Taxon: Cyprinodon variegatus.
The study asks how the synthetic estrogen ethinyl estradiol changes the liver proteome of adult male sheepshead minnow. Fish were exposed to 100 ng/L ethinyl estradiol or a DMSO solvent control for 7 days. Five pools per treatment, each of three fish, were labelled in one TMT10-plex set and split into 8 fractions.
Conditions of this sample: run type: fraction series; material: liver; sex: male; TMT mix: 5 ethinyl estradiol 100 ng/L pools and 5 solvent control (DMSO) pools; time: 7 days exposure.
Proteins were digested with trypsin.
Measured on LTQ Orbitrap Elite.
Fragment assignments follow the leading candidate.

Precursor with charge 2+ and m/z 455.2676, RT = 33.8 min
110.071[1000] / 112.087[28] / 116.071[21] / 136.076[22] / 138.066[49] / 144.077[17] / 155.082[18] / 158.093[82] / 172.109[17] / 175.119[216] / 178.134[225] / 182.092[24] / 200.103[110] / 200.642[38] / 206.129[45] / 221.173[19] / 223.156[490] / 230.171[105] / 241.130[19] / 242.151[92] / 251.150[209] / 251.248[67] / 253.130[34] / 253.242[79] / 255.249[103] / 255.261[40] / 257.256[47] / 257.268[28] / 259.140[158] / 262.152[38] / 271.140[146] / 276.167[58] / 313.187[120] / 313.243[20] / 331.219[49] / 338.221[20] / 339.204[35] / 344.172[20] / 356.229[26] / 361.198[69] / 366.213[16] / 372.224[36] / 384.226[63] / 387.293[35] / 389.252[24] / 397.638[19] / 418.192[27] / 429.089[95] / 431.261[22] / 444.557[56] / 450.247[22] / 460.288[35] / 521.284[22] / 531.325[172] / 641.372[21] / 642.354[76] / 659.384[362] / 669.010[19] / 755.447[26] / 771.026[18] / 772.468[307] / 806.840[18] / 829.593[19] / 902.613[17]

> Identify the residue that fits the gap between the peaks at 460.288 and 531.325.
A difference of 71.037 is observed; it matches alanine (A), residue mass 71.037.

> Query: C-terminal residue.
Arginine [R].

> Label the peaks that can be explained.
- y1 +R, 175.119
- y2 +T, 276.167
- y3 +I, 389.252
- y4 +A, 460.288
- y5 +A, 531.325
- y6 +Q, 659.384
- y7 +L, 772.468
- b2 +HL, 251.150
- b4 +QA, 450.247
- b5 +A, 521.284
- y1-NH3, 158.093
- y2-NH3, 259.140
- y3-NH3, 372.224
- y6-H2O, 641.372
- y6-NH3, 642.354
- y7-NH3, 755.447
- b3-H2O, 361.198
- a2, 223.156
- QA-CO internal, 172.109
- QA internal, 200.103
- LQ internal, 242.151
- QAA internal, 271.140
- LQA internal, 313.187
- LQAA internal, 384.226
- imm H, 110.071
- imm R-NH3, 112.087

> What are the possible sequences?
HLQAAITR, confident